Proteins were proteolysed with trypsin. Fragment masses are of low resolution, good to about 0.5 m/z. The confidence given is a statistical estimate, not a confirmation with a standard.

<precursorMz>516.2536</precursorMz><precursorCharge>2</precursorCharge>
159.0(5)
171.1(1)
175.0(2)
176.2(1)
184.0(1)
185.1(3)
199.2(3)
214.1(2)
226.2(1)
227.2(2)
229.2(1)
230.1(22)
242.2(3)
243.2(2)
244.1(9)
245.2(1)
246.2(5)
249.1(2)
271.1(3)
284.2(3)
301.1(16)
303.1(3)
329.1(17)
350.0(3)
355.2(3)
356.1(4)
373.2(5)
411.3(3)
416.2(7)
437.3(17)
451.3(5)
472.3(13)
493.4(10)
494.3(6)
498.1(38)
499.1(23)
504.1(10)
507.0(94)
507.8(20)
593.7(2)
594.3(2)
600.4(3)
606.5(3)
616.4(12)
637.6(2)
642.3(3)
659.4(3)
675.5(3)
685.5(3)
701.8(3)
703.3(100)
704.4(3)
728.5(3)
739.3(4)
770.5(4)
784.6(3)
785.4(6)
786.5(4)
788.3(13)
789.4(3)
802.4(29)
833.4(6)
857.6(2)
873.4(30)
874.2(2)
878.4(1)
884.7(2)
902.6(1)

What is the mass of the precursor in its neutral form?
A neutral mass of 1030.493 Da follows from (m/z − 1.00728) × 2.

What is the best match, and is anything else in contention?
* SAAVSNEEPK | 0.99

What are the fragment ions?
244.1 y(2), 373.2 y(3), 616.4 y(5), 703.3 y(6), 802.4 y(7), 873.4 y(8), 437.3 y(8)++, 159.0 b(2), 230.1 b(3), 329.1 b(4), 416.2 b(5), 659.4 b(7), 788.3 b(8), 355.2 y(3)-H2O, 356.1 y(3)-NH3, 785.4 y(7)-NH3, 642.3 b(7)-NH3, 301.1 a(4), 507.0 precursor-H2O++, 704.4 y(6) M+1, 786.5 y(7)-NH3 M+1, 789.4 b(8) M+1

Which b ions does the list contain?
b2, b3, b4, b5, b7 and b8.

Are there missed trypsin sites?
Count: 0.

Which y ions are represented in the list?
y2, y3, y5, y6, y7 and y8.

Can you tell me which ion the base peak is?
The ion at m/z 703.3 is y(6), corresponding to the last 6 residues (SNEEPK), charge 1+.